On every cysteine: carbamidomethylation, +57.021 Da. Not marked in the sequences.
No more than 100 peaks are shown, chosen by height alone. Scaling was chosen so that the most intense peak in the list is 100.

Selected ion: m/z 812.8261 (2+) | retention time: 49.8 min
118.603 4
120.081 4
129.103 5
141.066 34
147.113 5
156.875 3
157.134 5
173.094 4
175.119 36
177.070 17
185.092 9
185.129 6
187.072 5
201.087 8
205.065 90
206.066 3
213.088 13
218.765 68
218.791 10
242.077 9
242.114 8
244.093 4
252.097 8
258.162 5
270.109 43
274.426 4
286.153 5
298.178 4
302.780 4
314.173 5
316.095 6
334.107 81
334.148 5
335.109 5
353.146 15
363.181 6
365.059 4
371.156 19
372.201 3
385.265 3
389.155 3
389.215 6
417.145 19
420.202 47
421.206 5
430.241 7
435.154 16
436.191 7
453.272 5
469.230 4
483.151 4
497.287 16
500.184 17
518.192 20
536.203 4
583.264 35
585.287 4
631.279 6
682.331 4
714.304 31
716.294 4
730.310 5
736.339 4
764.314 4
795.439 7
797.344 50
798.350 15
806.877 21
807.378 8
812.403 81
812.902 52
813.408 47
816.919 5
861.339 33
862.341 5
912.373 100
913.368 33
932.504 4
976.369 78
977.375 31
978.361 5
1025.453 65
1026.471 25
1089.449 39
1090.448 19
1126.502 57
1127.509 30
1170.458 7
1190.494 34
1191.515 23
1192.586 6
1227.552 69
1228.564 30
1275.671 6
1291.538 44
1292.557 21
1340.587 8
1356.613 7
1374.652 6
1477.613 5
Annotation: 141.066 b2-CH4SO, 175.119 y1, 177.070 a2, 187.072 int GE, 205.065 b2, 206.066 b2 isotope, 270.109 b3-CH4SO, 316.095 b3-H2O, 334.107 b3, 335.109 b3 isotope, 363.181 y3, 371.156 b4-CH4SO, 417.145 b4-H2O, 420.202 y4, 421.206 y4 isotope, 435.154 b4, 518.192 b5-H2O, 536.203 b5, 583.264 y5, 585.287 b6-CH4SO, 631.279 b6-H2O, 714.304 y6, 730.310 y13-H2O++, 764.314 b7, 797.344 y7-CH4SO, 798.350 y7-CH4SO isotope, 861.339 y7, 862.341 y7 isotope, 912.373 y8-CH4SO, 976.369 y8, 977.375 y8 isotope, 1025.453 y9-CH4SO, 1089.449 y9, 1090.448 y9 isotope, 1126.502 y10-CH4SO, 1127.509 y10-CH4SO isotope, 1190.494 y10, 1227.552 y11-CH4SO, 1228.564 y11-CH4SO isotope, 1291.538 y11, 1477.613 y13
Plausible peptides:
#1 M(ox)GETTIDM(ox)MYGGMR - probable, 85%
#2 M(ox)GETTIDMM(ox)YGGMR - unlikely, 10%
Modified residues: oxidation on M1 and oxidation on M8; Elemental formula: C64H105N17O24S4; Calculated mass: 1623.6401 Da; Explained intensity: 65%; Bond coverage: 12 of 13; Observed mass: 1623.638 Da; Residues whose order the peaks leave open: G12-M13

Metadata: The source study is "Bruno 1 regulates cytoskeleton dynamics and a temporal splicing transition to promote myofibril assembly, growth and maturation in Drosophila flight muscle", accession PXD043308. The material is from Drosophila melanogaster. Sample conditions: material: flight muscle. Proteolytic enzyme: trypsin. Note that the data were acquired on Q Exactive HF with HCD fragmentation.